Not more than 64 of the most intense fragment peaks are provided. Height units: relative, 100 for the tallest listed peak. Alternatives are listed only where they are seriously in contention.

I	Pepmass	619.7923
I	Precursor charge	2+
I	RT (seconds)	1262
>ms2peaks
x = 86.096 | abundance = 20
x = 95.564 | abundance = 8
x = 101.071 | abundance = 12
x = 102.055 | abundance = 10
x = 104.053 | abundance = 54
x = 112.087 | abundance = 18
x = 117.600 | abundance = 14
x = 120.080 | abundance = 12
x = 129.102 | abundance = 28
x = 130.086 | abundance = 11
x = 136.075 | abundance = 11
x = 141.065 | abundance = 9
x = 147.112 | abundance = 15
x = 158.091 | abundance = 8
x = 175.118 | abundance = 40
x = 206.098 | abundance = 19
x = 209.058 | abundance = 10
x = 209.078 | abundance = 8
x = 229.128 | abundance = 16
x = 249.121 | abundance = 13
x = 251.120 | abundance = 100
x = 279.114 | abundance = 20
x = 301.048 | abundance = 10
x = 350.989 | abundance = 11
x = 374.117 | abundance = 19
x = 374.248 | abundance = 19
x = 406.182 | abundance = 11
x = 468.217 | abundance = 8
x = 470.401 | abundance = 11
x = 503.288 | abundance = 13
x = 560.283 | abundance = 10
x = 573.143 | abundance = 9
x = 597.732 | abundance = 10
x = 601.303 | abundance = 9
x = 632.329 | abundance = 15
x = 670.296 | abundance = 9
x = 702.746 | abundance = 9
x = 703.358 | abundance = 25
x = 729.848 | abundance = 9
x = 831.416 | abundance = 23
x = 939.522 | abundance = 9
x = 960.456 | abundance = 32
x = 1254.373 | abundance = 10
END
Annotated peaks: 251.12 [a2] | 104.05 [immonium M] | 960.46 [y8] | 129.10 [y1-H2O] | 703.36 [y6] | 831.42 [y7] | 279.11 [b2] | 374.25 [y3] | 112.09 [immonium R-NH3] | 632.33 [y5] | 147.11 [y1] | 503.29 [y4] | 120.08 [immonium F] | 101.07 [immonium Q] | 130.09 [y1-NH3] | 102.06 [immonium E]
Possible identities: {"MFEQAEEARK": "near certain, 99%"}
Modifications: none | Theoretical neutral mass: 1237.5761 Da | Mass error: -4.9 ppm | Backbone bonds with an ion: 7 of 9 | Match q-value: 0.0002 | From protein: Uncharacterized protein (NITMOv2_3620, A0A0K2GHC3) | Precursor neutral mass: 1237.570 Da | Residues the ladder does not order: M1-F2, A8-R9

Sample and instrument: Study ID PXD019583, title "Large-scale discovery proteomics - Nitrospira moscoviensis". The sample was sourced from Nitrospira moscoviensis. Sample details: run type: fraction series; strain: M-1; genome: NZ_CP011801.1; material: cells; medium: NOB mineral salts medium with nitrite; setting: membrane bioreactor, steady state; extract: soluble protein fraction, high pH reversed-phase fractionated; fraction: high pH fraction 2. The proteins had been digested by trypsin. Spectra from Q Exactive.